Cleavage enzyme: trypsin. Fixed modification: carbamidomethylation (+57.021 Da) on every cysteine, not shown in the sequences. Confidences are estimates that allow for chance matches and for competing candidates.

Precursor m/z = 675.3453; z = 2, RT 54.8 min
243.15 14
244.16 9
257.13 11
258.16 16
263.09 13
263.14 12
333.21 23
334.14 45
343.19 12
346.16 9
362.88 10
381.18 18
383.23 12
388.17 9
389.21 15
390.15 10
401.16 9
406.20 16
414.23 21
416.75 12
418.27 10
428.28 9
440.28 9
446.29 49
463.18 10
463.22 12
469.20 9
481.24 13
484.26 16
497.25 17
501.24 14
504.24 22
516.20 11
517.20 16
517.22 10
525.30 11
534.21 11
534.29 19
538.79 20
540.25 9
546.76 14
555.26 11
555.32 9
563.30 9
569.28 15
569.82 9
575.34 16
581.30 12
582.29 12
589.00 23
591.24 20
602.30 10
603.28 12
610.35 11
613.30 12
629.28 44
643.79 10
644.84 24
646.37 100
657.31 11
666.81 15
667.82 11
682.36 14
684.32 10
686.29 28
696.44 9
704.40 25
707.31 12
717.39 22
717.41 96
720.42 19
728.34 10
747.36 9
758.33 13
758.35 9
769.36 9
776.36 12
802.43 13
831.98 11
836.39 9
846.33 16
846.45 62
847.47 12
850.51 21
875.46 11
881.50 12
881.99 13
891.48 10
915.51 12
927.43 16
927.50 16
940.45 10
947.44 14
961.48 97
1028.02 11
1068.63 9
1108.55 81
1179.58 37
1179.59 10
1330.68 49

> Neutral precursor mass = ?
The m/z less the proton mass (1.00728), all multiplied by 2, is 1348.676 Da.

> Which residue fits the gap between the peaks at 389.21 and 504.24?
The interval measures 115.03 and matches aspartate (D), residue mass 115.03.

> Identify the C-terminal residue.
Lysine (K).

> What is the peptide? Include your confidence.
GIAFDEAAEIVSK
Certainty: 99%

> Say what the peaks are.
{"646.37": "y(6)", "961.48": "y(9)", "717.41": "y(7)", "1108.55": "y(10)", "846.45": "y(8)", "446.29": "y(4)", "334.14": "internal AFD", "333.21": "y(3)", "504.24": "b(5)", "575.34": "y(5)", "389.21": "b(4)", "481.24": "y(9)^2", "1179.59": "y(11)", "463.18": "internal AFDE", "401.16": "internal EAAE", "428.28": "y(4)-H2O"}